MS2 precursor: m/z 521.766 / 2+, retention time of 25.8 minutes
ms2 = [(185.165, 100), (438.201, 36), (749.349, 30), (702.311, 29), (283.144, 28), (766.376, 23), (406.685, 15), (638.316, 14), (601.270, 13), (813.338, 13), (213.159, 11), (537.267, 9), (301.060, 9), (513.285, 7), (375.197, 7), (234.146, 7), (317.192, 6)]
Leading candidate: VIQTYGM(ox)SK
Confidence: 99%
Mods: oxidation on M7; Formula: C45H75N11O15S; Monoisotopic mass: 1041.5165 Da; Share of listed intensity explained: 76%; Bonds covered: 5 of 8; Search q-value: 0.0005; Protein: Uncharacterized protein (THAPSDRAFT_2311, B8BU02)
What each peak is: 185.165: a2, 213.159: b2, 234.146: y2, 406.685: y7-H2O^2, 438.201: y4, 537.267: y5-CH4SO, 601.270: y5, 638.316: y6-CH4SO, 702.311: y6, 766.376: y7-CH4SO, 813.338: y7-NH3

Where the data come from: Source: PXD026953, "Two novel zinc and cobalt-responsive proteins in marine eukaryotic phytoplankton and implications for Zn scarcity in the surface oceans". Recorded for this sample: organism: Thalassiosira pseudonana; strain: CCMP1335; material: whole cells; treatment: cobalt added (no zinc); time: log phase; medium: EDTA-buffered trace metal seawater medium. Digested with trypsin. Instrument for these spectra: Q Exactive.